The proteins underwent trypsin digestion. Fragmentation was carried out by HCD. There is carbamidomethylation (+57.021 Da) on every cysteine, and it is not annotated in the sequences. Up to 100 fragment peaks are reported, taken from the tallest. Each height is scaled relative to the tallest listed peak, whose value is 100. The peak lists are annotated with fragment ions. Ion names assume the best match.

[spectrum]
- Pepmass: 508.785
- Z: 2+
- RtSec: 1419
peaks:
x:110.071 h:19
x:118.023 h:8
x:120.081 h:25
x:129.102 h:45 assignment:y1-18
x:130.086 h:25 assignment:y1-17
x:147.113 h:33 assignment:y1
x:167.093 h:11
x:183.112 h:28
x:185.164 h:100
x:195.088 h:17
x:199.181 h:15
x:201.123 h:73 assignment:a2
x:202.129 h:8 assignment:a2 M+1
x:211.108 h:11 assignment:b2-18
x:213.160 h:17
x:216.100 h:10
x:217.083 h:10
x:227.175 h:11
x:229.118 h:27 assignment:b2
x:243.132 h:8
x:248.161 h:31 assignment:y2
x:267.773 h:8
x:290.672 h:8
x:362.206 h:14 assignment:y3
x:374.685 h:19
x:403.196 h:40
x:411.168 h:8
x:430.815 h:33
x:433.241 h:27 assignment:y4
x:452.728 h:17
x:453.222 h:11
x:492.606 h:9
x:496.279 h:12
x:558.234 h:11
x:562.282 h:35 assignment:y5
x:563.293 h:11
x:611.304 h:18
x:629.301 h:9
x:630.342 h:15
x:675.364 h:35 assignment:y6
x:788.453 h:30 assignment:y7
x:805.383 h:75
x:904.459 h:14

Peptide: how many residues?
The peptide is 9 residues long.

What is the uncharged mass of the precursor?
That works out to 1015.555 Da: (m/z − 1.00728) × 2.

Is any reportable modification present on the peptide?
No, there is none to report.

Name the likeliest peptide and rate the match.
EVLLEANTK, 99%